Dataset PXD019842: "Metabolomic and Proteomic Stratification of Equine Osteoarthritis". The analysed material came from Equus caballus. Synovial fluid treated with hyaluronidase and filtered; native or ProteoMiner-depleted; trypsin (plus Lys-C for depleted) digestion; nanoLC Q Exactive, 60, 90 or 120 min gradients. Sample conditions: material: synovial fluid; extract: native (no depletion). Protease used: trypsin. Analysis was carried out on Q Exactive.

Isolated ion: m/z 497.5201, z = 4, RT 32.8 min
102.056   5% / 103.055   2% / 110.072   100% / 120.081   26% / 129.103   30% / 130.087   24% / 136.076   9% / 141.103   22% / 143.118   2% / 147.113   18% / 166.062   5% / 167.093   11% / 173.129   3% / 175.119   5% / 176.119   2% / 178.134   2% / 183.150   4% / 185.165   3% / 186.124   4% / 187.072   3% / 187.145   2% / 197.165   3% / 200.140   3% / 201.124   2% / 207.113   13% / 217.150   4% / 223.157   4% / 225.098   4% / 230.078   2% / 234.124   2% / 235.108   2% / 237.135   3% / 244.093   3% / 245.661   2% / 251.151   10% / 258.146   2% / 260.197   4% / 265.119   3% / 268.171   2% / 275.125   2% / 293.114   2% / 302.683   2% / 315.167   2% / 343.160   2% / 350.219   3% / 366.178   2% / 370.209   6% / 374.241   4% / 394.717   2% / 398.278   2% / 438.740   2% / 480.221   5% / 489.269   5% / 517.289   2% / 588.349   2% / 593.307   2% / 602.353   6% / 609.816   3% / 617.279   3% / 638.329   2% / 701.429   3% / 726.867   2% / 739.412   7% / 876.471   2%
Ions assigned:
y(1)	147.113
y(2)	260.197
y(3)	374.241
y(4)	489.269
y(5)	602.353
y(6)	739.412
y(6)^2+	370.209
y(7)	876.471
y(7)^2+	438.740
y(11)^2+	609.816
y(13)^2+	726.867
b(1)	186.124
b(3)	398.278
b(4)^2+	268.171
y(1)-H2O	129.103
y(1)-NH3	130.087
b(5)-H2O^2+	302.683
internal GE	187.072
internal SF-CO	207.113
internal LH-CO	223.157
internal HS	225.098
internal DN	230.078
internal SF	235.108
internal VH	237.135
internal GEG	244.093
internal LH	251.151
internal HH	275.125
internal LDN	343.160
internal VLH	350.219
internal HLD	366.178
internal HLDN	480.221
imm. E	102.056
imm. H	110.072
imm. F	120.081
Best hit: [+57.0215]-KVLHSFGEGVHHLDNLK
How sure: 65%
Lower-ranked matches: K[+57.0215]VLHSFGEGVHHLDNLK (20%)
The fragments leave the site open.